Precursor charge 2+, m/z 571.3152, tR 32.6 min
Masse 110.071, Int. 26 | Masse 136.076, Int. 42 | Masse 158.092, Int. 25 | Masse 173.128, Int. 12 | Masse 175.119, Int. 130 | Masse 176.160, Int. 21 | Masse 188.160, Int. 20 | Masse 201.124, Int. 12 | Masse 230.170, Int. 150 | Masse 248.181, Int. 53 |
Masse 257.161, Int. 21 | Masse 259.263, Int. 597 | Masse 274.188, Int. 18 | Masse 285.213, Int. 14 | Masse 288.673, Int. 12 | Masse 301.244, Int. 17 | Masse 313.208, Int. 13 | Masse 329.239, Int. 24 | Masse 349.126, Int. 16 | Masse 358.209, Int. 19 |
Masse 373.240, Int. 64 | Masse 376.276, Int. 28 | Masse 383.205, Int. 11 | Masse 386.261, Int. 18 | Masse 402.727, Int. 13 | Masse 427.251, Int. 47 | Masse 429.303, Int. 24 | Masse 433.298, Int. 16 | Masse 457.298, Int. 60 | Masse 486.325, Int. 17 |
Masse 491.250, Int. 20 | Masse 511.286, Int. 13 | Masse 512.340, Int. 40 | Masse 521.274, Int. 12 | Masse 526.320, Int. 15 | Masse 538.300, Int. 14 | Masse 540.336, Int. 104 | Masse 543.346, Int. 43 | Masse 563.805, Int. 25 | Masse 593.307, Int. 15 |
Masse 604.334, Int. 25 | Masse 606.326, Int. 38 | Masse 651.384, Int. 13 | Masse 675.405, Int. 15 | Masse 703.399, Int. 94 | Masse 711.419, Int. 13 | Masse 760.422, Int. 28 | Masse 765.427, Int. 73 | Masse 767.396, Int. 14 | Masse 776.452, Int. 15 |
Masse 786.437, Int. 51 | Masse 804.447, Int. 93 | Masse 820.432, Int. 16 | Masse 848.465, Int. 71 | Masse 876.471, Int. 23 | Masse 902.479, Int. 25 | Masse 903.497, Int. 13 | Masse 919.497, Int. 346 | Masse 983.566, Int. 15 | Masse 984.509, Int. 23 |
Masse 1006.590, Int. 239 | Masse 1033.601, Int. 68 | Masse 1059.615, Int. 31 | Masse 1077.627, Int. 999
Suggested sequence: [+229.1629]-M[+15.9949]NIYTVR 90%
Modifications: a TMT 6/10/11-plex tag on the N-terminus and oxidation on M1
Elemental formula: C47[13C]4H85N12[15N]O14S
Monoisotopic mass: 1140.6164 Da
Error: -0.5 ppm
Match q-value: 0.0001
Protein match: Phosphoglucomutase (pgcA, P18159)
Species: Bacillus subtilis
What each peak is: {"cleaved tag": 230.17, "y_1": 175.12, "b_3-CH4SO": 540.34, "b_4-CH4SO": 703.40, "b_5-CH4SO": 804.45, "y_6": 765.43, "b_2-CH4SO": 427.25, "imm. Y": 136.08, "y_1-NH3": 158.09, "b_3": 604.33, "y_2-NH3": 257.16, "b_2": 491.25, "y_3-NH3": 358.21, "y_2": 274.19, "b_4": 767.40, "y_4": 538.30, "y_5": 651.38, "y_4-NH3": 521.27}

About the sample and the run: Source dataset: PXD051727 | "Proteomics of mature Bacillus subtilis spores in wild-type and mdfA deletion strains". Organism: Bacillus subtilis PY79. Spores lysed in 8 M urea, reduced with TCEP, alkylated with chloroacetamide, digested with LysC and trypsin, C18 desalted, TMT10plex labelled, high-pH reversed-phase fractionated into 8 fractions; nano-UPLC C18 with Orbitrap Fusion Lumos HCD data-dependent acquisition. Sample details: strain: PY79; material: mature spores; extract: high pH reversed-phase peptide fraction; fraction: 5. Protein cleavage by trypsin.